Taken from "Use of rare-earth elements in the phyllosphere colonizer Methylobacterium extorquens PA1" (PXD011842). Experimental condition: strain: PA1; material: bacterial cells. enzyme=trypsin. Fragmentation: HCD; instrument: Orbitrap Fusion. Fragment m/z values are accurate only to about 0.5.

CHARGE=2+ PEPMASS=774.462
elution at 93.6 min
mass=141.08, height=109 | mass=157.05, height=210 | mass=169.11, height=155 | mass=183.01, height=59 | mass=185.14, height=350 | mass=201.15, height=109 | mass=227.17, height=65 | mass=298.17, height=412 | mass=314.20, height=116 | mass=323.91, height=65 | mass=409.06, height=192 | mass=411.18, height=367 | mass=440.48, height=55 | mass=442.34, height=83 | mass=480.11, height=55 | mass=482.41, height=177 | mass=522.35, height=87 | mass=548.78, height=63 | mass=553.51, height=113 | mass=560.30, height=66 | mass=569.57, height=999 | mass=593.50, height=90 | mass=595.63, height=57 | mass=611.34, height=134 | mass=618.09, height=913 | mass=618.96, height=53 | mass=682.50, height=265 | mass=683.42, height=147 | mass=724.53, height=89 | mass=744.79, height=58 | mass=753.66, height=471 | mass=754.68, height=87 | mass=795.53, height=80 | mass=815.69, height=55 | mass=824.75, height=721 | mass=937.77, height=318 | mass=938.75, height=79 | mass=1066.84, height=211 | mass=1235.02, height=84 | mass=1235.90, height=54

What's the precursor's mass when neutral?
1546.909 Da, where the mass equals 2 times (m/z − 1.00728).

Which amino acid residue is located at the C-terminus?
R, that is, arginine.

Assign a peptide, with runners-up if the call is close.
ALEPAEIAALPILAR, probability 99%

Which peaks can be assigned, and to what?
{"157.05": "a2 or y1-H2O", "185.14": "b2", "314.20": "b3", "411.18": "b4", "482.41": "b5", "569.57": "y5", "593.50": "b6-H2O", "611.34": "b6", "618.09": "y12++", "682.50": "y6 or y13++", "724.53": "b7", "753.66": "y7", "754.68": "y7 M+1", "795.53": "b8", "824.75": "y8", "937.77": "y9", "938.75": "y9 M+1", "1066.84": "y10", "1235.02": "y12", "1235.90": "y12 M+1"}

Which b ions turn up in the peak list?
b2, b3, b4, b5, b6, b7 and b8.

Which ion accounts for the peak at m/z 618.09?
You are looking at y12++ at m/z 618.09, which corresponds to the last 12 residues (PAEIAALPILAR), charge 2+.

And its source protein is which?
Homoserine kinase (thrB, B7KPS0), residues 264 to 278.